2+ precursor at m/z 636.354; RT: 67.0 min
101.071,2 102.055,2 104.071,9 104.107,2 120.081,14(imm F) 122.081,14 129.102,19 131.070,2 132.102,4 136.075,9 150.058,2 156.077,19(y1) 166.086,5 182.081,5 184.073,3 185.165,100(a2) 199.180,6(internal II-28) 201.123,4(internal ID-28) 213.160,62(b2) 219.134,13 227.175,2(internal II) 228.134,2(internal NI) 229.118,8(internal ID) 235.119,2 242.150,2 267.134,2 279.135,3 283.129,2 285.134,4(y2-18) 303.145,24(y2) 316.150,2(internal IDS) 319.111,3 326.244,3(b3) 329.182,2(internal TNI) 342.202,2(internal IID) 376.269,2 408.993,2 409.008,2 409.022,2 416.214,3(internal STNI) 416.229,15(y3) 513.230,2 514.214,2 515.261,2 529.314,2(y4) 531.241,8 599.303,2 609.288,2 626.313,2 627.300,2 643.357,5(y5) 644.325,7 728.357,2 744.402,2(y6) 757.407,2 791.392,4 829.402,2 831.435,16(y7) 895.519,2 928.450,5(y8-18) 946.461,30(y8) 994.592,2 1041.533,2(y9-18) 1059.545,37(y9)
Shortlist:
  VIIDSTNIIFH 0.99
Modifications: none
Theoretical neutral mass: 1270.6921 Da
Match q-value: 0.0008
Protein's organism: Homo sapiens
Precursor neutral mass: 1270.693 Da
Order taken from the database: V1-I2

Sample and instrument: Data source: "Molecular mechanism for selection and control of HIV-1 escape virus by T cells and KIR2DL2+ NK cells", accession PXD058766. The study's record names Homo sapiens and Human immunodeficiency virus 1. Digestion enzyme: none used. The spectra were recorded on Q Exactive HF.